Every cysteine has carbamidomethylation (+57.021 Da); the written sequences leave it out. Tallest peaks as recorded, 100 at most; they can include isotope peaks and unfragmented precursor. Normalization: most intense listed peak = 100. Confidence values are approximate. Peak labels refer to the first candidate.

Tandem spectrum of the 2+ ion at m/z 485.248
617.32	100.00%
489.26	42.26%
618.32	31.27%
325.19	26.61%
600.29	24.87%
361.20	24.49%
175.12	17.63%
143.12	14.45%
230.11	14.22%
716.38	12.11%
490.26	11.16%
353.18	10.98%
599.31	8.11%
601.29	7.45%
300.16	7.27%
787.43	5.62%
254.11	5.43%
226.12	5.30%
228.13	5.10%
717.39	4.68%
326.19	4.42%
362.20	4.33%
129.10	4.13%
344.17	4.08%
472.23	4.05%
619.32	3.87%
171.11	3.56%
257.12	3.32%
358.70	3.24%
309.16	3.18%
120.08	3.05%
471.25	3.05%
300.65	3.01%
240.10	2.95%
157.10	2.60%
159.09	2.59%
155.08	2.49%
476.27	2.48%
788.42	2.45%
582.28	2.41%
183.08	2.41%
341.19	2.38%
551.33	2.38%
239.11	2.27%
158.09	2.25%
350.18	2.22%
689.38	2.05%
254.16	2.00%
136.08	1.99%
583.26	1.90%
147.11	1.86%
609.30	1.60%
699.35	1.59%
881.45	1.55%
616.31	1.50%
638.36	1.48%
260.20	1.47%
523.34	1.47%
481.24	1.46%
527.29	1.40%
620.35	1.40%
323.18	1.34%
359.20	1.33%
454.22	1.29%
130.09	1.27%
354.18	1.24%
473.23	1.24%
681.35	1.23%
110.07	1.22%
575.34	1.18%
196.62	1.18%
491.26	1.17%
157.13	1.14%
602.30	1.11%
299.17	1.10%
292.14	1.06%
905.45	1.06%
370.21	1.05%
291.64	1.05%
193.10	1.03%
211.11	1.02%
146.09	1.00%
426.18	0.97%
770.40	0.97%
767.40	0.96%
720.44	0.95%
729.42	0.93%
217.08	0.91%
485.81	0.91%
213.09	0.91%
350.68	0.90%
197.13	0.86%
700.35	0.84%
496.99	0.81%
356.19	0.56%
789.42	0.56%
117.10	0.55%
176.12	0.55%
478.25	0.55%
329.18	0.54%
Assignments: 175.12 y1 +R; 361.20 y2 +W; 489.26 y3 +Q; 617.32 y4 +Q; 309.16 y4 2+; 716.38 y5 +V; 358.70 y5 2+; 787.43 y6 +A; 183.08 b2 +[-17.0265]-QA; 254.11 b3 +A; 353.18 b4 +V; 481.24 b5 +Q; 609.30 b6 +Q; 158.09 y1-NH3; 344.17 y2-NH3; 471.25 y3-H2O; 472.23 y3-NH3; 599.31 y4-H2O; 600.29 y4-NH3; 699.35 y5-NH3; 350.18 y5-NH3 2+; 770.40 y6-NH3; 155.08 a2; 226.12 a3; 325.19 a4; 143.12 int AV-CO; 171.11 int AV; 228.13 int VQ; 257.12 int QQ; 299.17 int AVQ; 356.19 int VQQ; 370.21 int AAVQ; 159.09 immonium W; 176.12 y1 13C; 326.19 a4 13C; 350.68 y5-NH3 2+ 13C; 354.18 b4 13C; 359.20 y5 2+ 13C; 362.20 y2 13C; 473.23 y3-NH3 13C; 490.26 y3 13C; 491.26 y3 13C2; 601.29 y4-NH3 13C; 602.30 y4-NH3 13C2; 618.32 y4 13C; 619.32 y4 13C2; 700.35 y5-NH3 13C; 717.39 y5 13C; 788.42 y6 13C
Proposed sequence: [-17.0265]-QAAVQQWR
Conf.: very strong
Modifications: cyclisation to pyroglutamate on the N-terminus; Explained intensity: 82%; Bonds covered: 6 of 7; Protein's organism: Homo sapiens

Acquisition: Source species: Homo sapiens. Dissociation method: HCD.